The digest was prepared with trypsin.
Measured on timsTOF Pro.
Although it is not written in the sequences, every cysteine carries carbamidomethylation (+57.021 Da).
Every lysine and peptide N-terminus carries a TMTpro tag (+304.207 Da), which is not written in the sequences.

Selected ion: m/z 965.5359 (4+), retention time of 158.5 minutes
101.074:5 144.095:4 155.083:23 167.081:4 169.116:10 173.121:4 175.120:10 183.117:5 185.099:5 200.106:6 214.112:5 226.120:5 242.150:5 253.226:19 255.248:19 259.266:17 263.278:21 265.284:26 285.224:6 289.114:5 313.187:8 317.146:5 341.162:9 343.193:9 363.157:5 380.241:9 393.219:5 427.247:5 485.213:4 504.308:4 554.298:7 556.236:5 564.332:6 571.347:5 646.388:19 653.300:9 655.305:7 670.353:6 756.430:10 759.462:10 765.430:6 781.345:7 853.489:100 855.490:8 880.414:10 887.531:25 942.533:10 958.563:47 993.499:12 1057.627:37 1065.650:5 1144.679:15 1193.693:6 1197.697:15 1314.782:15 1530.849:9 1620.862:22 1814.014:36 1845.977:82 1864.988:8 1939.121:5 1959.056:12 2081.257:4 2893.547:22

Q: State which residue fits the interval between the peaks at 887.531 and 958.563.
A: Taking the difference yields 71.032, in agreement with alanine (A), residue mass 71.037.

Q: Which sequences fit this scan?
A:
1. AQAALQAVSAVQSGNLSLPGAPSNEGAVLPGQSPVLR [99%]

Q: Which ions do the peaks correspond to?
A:
853.489  y8
1845.977  y19
958.563  b7
1057.627  b8
1814.014  b16
887.531  b6
155.083  int PG
2893.547  b28
1620.862  y16
646.388  b4
1197.697  b10-H2O
1144.679  b9
1314.782  b11
1959.056  y20
756.430  y7
759.462  b5
175.120  y1
313.187  int ALQ
1193.693  y12
427.247  y8²⁺
571.347  y5
1065.650  y10
242.150  int LQ
556.236  int PSNEGA
226.120  int PGA
504.308  b2

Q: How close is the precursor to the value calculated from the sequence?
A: Theoretical m/z = 965.5304, thus error = +5.7 ppm.

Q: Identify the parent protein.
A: Polypyrimidine tract-binding protein 3 (H671_2g5761, A0A061ILG7), residues 184 to 220; it is shared, with other genes numbering 1.

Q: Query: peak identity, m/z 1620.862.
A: m/z 1620.862 is labelled y16, which refers to the last 16 residues (PSNEGAVLPGQSPVLR), charge 1+.